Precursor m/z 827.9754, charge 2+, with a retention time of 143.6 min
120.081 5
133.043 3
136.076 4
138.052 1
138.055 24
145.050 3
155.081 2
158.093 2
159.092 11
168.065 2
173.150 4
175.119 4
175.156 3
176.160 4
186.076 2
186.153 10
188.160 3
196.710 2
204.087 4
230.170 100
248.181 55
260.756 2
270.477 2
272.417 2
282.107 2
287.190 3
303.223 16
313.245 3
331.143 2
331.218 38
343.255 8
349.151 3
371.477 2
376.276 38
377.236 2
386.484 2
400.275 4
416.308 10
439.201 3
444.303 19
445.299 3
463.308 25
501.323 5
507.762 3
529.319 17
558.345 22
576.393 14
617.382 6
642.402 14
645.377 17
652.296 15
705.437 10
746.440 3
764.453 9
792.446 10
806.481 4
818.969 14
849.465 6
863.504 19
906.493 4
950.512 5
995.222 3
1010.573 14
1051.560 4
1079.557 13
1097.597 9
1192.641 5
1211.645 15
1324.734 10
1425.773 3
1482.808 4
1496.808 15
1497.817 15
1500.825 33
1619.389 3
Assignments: 376.28 (y1+ +K[TMT6plex]); 463.31 (y2+ +S); 576.39 (y3+ +L); 705.44 (y4+ +E); 806.48 (y5+ +T); 863.50 (y6+ +G); 1010.57 (y7+ +F); 1097.60 (y8+ +S); 1211.65 (y9+ +N); 1324.73 (y10+ +I); 331.22 (b1+ +[TMT6plex]-T); 444.30 (b2+ +I); 558.35 (b3+ +N); 645.38 (b4+ +S); 792.45 (b5+ +F); 849.47 (b6+ +G); 950.51 (b7+ +T); 1079.56 (b8+ +E); 1192.64 (b9+ +L); 445.30 (y2-H2O+); 303.22 (a1+); 416.31 (a2+); 617.38 (a4+); 764.45 (a5+); 1051.56 (a8+); 818.97 (parent-H2O++); 331.14 (NSF-H2O internal); 349.15 (NSF internal); 120.08 (imm(F)); 230.17 (whole tag)
Sequence: [TMT6plex]-TINSFGTELSK[TMT6plex]
Chance of being right: 50%
Lower-ranked matches: [TMT6plex]-TLNSFGTELSK[TMT6plex] (prob. 50%)

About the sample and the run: The sample comes from Homo sapiens. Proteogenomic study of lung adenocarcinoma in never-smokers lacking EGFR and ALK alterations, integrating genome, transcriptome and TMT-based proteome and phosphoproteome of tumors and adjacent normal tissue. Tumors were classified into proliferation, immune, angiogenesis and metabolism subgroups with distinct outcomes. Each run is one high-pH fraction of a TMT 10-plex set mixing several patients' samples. The sample was digested using trypsin. Instrument: Q Exactive, HCD.